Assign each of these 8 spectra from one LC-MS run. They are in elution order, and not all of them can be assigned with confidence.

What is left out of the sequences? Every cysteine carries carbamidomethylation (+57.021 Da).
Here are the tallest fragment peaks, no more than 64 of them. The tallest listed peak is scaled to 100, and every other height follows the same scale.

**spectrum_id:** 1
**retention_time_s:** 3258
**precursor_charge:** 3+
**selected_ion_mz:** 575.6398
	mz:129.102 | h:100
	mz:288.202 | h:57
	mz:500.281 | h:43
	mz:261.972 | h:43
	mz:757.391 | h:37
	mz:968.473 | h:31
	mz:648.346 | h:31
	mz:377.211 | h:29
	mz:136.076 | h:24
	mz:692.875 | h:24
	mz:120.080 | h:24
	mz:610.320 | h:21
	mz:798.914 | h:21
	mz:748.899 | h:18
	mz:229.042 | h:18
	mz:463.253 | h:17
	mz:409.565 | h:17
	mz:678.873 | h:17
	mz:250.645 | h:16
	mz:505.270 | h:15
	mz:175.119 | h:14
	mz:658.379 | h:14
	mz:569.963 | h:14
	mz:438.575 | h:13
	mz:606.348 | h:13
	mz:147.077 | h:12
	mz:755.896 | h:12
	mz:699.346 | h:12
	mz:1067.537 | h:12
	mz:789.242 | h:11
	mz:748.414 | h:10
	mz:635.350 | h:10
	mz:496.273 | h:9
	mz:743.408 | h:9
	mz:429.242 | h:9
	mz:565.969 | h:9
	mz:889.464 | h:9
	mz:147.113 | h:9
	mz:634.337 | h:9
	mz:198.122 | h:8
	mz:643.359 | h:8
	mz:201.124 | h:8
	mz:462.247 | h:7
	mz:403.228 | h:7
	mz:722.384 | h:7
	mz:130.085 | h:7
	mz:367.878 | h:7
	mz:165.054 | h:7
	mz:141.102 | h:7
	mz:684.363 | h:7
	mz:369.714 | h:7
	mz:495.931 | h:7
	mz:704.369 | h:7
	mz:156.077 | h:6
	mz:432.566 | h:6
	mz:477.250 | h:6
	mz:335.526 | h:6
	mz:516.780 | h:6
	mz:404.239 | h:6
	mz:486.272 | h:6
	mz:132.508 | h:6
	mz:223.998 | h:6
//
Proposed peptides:
* KSLSELVDDKFGTGTK, 0.90
Marked peaks:
m/z 129.102: y1-H2O
m/z 968.473: y9
m/z 120.080: F immonium
m/z 610.320: y6
m/z 798.914: y15²⁺
m/z 463.253: y5
m/z 658.379: b6
m/z 569.963: parent-NH3³⁺
m/z 1067.537: y10
m/z 147.113: y1
m/z 198.122: b2-H2O
m/z 130.085: y1-NH3
m/z 369.714: y7²⁺

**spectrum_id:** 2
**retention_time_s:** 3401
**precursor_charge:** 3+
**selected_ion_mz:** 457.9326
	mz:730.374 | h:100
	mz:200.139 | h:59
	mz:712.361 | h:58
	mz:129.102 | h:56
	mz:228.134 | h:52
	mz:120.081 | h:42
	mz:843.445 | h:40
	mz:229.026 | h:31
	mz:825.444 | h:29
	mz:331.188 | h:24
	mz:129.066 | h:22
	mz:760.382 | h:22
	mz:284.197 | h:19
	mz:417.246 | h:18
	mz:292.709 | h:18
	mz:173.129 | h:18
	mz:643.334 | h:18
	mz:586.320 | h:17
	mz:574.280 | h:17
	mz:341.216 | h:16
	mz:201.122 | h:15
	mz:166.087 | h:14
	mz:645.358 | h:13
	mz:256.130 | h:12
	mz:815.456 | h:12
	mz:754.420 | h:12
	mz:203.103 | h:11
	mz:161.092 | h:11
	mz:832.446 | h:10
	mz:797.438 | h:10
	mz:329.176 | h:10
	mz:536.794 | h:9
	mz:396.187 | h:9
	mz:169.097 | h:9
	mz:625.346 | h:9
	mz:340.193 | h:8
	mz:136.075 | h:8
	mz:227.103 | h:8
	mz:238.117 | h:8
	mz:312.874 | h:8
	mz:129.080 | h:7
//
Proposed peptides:
* KKELIDDIERL, 0.90
Marked peaks:
m/z 129.102: b2²⁺
m/z 825.444: b7-NH3
m/z 760.382: y6
m/z 417.246: y3
m/z 645.358: y5

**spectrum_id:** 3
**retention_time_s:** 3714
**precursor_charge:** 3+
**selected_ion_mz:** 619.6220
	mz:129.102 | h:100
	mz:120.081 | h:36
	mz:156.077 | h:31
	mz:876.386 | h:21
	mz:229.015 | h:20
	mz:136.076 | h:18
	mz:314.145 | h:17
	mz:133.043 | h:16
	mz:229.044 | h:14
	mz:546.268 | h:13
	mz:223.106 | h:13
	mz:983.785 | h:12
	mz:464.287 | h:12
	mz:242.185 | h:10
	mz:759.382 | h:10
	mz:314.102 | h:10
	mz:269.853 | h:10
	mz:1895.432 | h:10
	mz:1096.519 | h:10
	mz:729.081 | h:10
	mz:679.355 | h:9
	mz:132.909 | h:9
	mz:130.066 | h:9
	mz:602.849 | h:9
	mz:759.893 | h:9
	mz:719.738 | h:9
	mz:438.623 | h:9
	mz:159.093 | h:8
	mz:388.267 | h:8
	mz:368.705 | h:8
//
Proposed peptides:
* KLSGCSQDCEDLKIGF, 0.90
Marked peaks:
m/z 120.081: F immonium
m/z 876.386: b8
m/z 133.043: C(cam) immonium
m/z 546.268: b5
m/z 223.106: y2
m/z 464.287: y4
m/z 242.185: b2

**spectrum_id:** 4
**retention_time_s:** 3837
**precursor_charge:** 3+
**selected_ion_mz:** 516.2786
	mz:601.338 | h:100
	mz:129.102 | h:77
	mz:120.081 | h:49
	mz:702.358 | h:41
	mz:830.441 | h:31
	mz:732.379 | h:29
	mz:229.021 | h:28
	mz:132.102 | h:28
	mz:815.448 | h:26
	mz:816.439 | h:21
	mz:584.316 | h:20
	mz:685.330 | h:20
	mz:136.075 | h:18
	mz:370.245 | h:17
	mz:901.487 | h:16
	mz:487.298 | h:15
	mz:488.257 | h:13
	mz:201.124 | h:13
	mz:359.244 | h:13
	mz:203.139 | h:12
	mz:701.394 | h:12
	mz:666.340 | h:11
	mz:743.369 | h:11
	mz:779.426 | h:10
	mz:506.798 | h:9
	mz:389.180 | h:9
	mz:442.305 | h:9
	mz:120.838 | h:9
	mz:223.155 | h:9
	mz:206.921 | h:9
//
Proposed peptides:
* KIQMSNLMNQARL, 0.99
Marked peaks:
m/z 601.338: y5
m/z 702.358: b6
m/z 732.379: y6
m/z 132.102: y1
m/z 815.448: b7
m/z 584.316: y5-NH3
m/z 685.330: b6-NH3
m/z 370.245: b3
m/z 487.298: y4
m/z 359.244: y3

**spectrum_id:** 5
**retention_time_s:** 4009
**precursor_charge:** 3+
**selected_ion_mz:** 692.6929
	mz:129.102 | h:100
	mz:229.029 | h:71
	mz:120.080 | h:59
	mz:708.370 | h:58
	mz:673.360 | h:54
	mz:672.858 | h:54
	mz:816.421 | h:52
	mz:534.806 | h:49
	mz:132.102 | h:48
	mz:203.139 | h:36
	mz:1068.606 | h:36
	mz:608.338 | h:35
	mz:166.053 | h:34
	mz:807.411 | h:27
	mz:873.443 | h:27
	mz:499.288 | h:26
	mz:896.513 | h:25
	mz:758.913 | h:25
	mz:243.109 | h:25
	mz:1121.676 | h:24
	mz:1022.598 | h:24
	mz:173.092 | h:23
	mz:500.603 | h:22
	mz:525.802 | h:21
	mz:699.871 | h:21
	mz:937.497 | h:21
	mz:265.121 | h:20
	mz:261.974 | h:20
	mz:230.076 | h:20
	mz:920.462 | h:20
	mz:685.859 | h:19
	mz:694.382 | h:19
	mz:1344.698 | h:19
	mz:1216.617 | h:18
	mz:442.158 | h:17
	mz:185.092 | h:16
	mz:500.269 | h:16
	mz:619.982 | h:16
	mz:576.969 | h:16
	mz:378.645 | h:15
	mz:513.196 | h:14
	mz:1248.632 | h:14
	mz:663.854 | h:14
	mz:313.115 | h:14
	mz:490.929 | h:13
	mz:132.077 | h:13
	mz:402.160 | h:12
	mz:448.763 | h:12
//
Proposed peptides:
* KTVKGPDGLTAFEATDNQAI, 0.99
Marked peaks:
m/z 120.080: F immonium
m/z 708.370: b14²⁺
m/z 673.360: b13²⁺ M+1
m/z 672.858: b13²⁺
m/z 816.421: b16²⁺
m/z 534.806: b11²⁺
m/z 132.102: y1
m/z 203.139: y2
m/z 1068.606: b11
m/z 608.338: b12²⁺
m/z 807.411: b16-H2O²⁺
m/z 873.443: b17²⁺
m/z 499.288: b10²⁺
m/z 896.513: b9
m/z 758.913: b15²⁺
m/z 243.109: int NQ
m/z 173.092: int TA
m/z 525.802: b11-H2O²⁺
m/z 699.871: b14-NH3²⁺
m/z 230.076: int DN
m/z 1344.698: b13
m/z 663.854: b13-H2O²⁺
m/z 402.160: int ATDN
m/z 448.763: b9²⁺

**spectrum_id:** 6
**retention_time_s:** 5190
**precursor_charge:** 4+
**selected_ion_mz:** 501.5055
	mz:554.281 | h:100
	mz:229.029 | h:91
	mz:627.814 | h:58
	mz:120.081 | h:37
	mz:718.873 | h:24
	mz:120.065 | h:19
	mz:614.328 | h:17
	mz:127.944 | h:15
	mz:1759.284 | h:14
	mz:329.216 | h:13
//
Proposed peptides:
* KRRTTDFSDFLSIVGCT, 0.60
Marked peaks:
m/z 554.281: b9²⁺
m/z 627.814: b10²⁺
m/z 120.081: F immonium
m/z 718.873: b12-H2O²⁺
m/z 120.065: y1

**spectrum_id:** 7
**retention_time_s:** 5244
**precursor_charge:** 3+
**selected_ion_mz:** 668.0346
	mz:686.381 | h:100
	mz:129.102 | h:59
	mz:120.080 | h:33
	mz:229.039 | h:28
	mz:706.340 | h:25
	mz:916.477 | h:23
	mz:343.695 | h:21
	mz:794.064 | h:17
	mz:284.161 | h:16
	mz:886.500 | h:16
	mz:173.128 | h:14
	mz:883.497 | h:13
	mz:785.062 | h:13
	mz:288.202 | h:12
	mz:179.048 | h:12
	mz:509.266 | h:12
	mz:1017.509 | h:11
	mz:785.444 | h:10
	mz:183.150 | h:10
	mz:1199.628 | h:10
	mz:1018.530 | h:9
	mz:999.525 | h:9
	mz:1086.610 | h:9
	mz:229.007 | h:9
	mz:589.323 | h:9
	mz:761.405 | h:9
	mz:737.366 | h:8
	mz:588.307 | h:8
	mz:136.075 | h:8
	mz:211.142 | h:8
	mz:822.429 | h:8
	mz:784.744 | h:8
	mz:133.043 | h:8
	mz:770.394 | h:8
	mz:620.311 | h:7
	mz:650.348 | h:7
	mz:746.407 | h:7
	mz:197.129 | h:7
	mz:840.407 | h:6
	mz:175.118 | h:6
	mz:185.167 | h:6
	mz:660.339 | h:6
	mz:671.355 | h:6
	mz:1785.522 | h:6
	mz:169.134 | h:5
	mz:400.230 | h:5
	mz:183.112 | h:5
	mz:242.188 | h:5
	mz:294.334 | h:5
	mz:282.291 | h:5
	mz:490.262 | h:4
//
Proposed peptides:
* KLFDSDPITVTVPVEVSR, 0.99
Marked peaks:
m/z 686.381: y6
m/z 120.080: F immonium
m/z 706.340: b6
m/z 916.477: b8
m/z 343.695: y6²⁺
m/z 886.500: y8
m/z 509.266: b9²⁺
m/z 1017.509: b9
m/z 785.444: y7
m/z 183.150: int PI-CO
m/z 1199.628: b11-H2O
m/z 999.525: b9-H2O
m/z 1086.610: y10
m/z 589.323: y5
m/z 211.142: int PI
m/z 650.348: b12-NH3²⁺
m/z 197.129: int VP
m/z 175.118: y1
m/z 169.134: int VP-CO
m/z 242.188: b2
m/z 490.262: y4

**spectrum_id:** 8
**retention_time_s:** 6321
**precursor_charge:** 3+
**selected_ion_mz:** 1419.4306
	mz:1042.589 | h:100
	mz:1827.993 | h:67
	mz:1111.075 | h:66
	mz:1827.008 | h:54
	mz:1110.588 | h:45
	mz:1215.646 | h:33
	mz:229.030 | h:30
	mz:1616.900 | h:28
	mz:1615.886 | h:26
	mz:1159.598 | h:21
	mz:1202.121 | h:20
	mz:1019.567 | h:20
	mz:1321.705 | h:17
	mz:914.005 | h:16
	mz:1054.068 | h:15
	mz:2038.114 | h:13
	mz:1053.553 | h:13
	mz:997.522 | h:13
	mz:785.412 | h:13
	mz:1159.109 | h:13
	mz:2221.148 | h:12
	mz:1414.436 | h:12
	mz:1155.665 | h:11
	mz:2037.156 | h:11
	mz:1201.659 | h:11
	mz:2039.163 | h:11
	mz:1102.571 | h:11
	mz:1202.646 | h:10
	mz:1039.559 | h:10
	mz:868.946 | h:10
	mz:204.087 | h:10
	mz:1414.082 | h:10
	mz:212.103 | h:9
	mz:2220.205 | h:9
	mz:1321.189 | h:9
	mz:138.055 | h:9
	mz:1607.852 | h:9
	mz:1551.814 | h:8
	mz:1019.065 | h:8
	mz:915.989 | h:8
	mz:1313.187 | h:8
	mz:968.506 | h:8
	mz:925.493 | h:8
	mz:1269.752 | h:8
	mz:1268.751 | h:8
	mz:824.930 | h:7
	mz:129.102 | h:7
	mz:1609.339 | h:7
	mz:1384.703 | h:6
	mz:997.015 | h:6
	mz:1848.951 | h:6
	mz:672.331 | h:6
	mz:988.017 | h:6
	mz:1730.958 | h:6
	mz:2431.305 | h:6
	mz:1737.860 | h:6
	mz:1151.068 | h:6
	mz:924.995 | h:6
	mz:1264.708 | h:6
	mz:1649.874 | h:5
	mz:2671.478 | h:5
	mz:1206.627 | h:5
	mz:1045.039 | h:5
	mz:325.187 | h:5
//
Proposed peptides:
* KLLEGEETRFSTSGLSISGLNPLPNPSYLLPPRILSATTS, 0.90
Marked peaks:
m/z 1042.589: y10
m/z 1827.008: y17
m/z 1110.588: b21²⁺
m/z 1215.646: b23²⁺
m/z 1616.900: y15 M+1
m/z 1615.886: y15
m/z 1019.567: y19²⁺ M+1
m/z 914.005: y17²⁺
m/z 1053.553: b20²⁺
m/z 997.522: b19²⁺ M+1
m/z 1159.109: b22²⁺
m/z 1155.665: y11
m/z 2037.156: y19
m/z 1039.559: b9-NH3
m/z 212.103: int NP
m/z 1321.189: b25²⁺
m/z 1607.852: b30²⁺
m/z 1019.065: y19²⁺
m/z 915.989: b17-H2O²⁺
m/z 968.506: b18²⁺
m/z 925.493: b17²⁺ M+1
m/z 1269.752: y12 M+1
m/z 1268.751: y12
m/z 824.930: b15²⁺
m/z 997.015: b19²⁺
m/z 1848.951: b17
m/z 672.331: int PNPSYL
m/z 988.017: b19-H2O²⁺
m/z 924.995: b17²⁺
m/z 1206.627: b23-H2O²⁺
m/z 1045.039: b20-NH3²⁺
m/z 325.187: int LNP

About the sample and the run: The biological material was derived from Homo sapiens. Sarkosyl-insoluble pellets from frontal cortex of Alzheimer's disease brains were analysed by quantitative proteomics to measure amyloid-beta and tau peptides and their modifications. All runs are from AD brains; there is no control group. Enzyme: Lys-N. The fragmentation method was HCD, and the measurements were made on Orbitrap Eclipse.